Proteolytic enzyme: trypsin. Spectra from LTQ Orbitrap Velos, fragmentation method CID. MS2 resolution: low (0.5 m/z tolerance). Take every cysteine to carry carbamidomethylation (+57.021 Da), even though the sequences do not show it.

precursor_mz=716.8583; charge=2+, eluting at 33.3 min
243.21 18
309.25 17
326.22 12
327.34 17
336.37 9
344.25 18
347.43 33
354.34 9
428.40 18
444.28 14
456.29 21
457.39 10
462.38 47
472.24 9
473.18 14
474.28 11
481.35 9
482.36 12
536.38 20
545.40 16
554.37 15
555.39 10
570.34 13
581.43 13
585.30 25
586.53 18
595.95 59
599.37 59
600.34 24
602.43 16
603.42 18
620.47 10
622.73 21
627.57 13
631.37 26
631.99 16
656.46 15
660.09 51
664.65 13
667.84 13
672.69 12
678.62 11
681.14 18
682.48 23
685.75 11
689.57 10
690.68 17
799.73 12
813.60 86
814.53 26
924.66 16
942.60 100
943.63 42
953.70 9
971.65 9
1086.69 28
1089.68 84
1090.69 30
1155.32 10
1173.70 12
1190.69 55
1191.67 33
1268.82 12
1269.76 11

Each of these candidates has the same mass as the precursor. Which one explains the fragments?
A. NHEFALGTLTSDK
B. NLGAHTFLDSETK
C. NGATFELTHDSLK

Final answer: C, NGATFELTHDSLK. Looking at matched b and y ions, we get 4 for A, 2 for B and 18 for C.

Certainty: almost certain
Fragment annotation: y3+ = 347.43 | y4+ = 462.38 | y5+ = 599.37 | y7+ = 813.60 | y8+ = 942.60 | y9+ = 1089.68 | y9++ = 545.40 | y10+ = 1190.69 | y10++ = 595.95 | y12++ = 660.09 | b3+ = 243.21 | b4+ = 344.25 | b6+ = 620.47 | b9+ = 971.65 | b10+ = 1086.69 | y5-H2O+ = 581.43 | y6-H2O+ = 682.48 | b4-H2O+ = 326.22 | b6-H2O+ = 602.43 | b6-NH3+ = 603.42 | b11+ or y10-NH3+ = 1173.70 | y5+ 13C = 600.34 | y7+ 13C = 814.53 | y8+ 13C = 943.63 | y9+ 13C = 1090.69 | y10+ 13C = 1191.67